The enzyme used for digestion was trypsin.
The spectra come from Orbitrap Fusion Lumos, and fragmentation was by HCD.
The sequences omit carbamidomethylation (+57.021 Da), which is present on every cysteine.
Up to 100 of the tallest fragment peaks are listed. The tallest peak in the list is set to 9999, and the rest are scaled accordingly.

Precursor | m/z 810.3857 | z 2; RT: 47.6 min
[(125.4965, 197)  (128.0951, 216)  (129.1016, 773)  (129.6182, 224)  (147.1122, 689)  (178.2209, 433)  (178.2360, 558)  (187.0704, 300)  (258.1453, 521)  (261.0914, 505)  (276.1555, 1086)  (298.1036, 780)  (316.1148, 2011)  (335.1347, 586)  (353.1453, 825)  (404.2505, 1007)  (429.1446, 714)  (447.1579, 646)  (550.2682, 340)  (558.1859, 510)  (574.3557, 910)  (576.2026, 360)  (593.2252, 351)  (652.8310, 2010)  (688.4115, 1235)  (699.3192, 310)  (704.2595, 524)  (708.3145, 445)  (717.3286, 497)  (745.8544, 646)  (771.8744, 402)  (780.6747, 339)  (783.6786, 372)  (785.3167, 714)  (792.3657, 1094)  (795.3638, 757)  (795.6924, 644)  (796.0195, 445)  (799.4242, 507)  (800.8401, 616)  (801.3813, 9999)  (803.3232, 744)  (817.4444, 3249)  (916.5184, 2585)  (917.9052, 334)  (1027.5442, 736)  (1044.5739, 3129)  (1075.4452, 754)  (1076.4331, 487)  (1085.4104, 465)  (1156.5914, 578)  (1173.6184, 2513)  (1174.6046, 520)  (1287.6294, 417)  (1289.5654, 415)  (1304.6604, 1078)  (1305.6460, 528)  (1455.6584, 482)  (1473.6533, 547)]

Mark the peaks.
147.1122 y1, 276.1555 y2, 404.2505 y3, 574.3557 y5, 688.4115 y6, 817.4444 y7, 916.5184 y8, 1044.5739 y9, 1173.6184 y10, 1304.6604 y11, 652.8310 y11++, 745.8544 y13++, 187.0704 b2, 316.1148 b3, 447.1579 b4, 576.2026 b5, 704.2595 b6, 803.3232 b7, 1473.6533 b13, 129.1016 y1-H2O, 258.1453 y2-H2O, 799.4242 y7-H2O, 1027.5442 y9-NH3, 1156.5914 y10-NH3, 1287.6294 y11-NH3, 298.1036 b3-H2O, 429.1446 b4-H2O, 558.1859 b5-H2O, 785.3167 b7-H2O, 1085.4104 b10-H2O, 1455.6584 b13-H2O, 801.3813 parent-H2O++, 261.0914 internal EM

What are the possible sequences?
EGEMEQVENGLKEK
P(correct): 0.99
Competing matches: none